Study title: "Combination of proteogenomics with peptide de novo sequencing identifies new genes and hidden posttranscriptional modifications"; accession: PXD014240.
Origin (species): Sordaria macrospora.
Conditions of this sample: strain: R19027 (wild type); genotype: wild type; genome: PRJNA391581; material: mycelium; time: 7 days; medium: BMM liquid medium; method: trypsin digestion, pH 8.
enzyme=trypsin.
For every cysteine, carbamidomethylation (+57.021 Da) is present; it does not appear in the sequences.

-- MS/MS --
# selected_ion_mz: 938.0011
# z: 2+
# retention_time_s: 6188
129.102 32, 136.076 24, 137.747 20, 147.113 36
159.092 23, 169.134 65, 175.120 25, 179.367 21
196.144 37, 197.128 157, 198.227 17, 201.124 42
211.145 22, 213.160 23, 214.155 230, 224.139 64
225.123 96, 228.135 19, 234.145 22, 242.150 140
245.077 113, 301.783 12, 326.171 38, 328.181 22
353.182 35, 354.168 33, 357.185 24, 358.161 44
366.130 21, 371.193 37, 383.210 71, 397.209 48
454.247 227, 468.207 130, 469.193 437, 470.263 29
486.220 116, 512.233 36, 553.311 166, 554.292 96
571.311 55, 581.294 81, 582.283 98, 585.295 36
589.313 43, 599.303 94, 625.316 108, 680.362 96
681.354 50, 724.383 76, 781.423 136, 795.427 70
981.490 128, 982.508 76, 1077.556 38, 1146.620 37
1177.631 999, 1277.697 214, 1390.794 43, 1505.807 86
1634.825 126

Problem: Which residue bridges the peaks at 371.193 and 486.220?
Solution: Delta = 115.027; match: aspartate (D) (residue mass 115.027).

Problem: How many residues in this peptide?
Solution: A total of 16 residues.

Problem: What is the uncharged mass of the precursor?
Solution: It comes to 1873.988 Da, via (m/z − 1.00728) × 2.

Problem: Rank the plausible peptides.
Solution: QLEDLVPVWAVLDYSK - confident

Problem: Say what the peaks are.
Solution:
ion	m/z
y(1) +K	147.113
y(2) +S	234.145
y(3) +Y	397.209
y(4) +D	512.233
y(5) +L	625.316
y(6) +V	724.383
y(8) +WA	981.490
y(10) +PV	1177.631
y(10)²⁺	589.313
b(2) +QL	242.150
b(3) +E	371.193
b(4) +D	486.220
b(5) +L	599.303
b(7) +VP	795.427
y(1)-H2O	129.102
b(2)-H2O	224.139
b(2)-NH3	225.123
b(3)-H2O	353.182
b(3)-NH3	354.168
b(4)-H2O	468.207
b(4)-NH3	469.193
b(5)-H2O	581.294
b(5)-NH3	582.283
b(6)-H2O	680.362
b(6)-NH3	681.354
a(2)	214.155
a(5)	571.311
int. VP-CO	169.134
int. VP	197.128
int. LV	213.160
int. ED	245.077
int. LED	358.161
int. DYS	366.130
int. PVW	383.210
int. PVWA	454.247
int. PVWAV	553.311
immonium Y	136.076
immonium W	159.092

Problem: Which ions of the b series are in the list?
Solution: b2, b3, b4, b5 and b7.

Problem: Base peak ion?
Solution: The peak at m/z 1177.631 is assigned to y(10), which represents the last 10 residues (PVWAVLDYSK), charge 1+.

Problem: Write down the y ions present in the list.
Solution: y1, y2, y3, y4, y5, y6, y8 and y10.